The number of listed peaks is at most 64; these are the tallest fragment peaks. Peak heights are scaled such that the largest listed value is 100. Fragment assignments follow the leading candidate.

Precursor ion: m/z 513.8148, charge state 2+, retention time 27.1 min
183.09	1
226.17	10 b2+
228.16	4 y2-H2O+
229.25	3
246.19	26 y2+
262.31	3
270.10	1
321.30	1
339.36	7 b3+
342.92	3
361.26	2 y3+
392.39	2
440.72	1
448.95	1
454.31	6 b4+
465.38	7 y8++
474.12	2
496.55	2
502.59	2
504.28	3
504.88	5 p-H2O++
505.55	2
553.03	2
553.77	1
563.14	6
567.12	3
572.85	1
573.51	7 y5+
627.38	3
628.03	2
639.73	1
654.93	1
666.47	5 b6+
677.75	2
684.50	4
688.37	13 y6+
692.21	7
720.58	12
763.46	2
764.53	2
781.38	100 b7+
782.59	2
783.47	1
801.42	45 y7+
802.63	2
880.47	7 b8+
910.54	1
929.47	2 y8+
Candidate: PKIDVLDVK
Posterior probability: 99%
Runners-up: -
Mods: none
Chemical formula: C47H83N11O14
Calculated mass: 1025.6121 Da
Matched intensity: 75%
Cleavages seen: 7 of 8
Protein's organism: Acetobacterium wieringae

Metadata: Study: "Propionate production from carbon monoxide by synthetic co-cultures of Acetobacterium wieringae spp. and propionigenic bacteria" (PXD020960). Species listed for the study: Acetobacterium wieringae and Anaerotignum neopropionicum DSM 3847. Sample details: strain: Acetobacterium wieringae strain JM + Anaerotignum neopropionicum DSM 3847; material: cell pellet; treatment: carbon monoxide with 20 mM acetate; medium: basal medium with 1 mM formate, 0.1 g/L yeast extract, 20 mM acetate, CO/N2/CO2 (50:30:20) headspace; time: day 15; extract: SDS lysate, in-gel trypsin digest; fraction: gel slice 3. The protein sample was treated with trypsin for digestion. The fragmentation method was CID, and the measurements were made on LTQ Orbitrap. Fragments were measured at unit resolution, so match them within 0.5 m/z.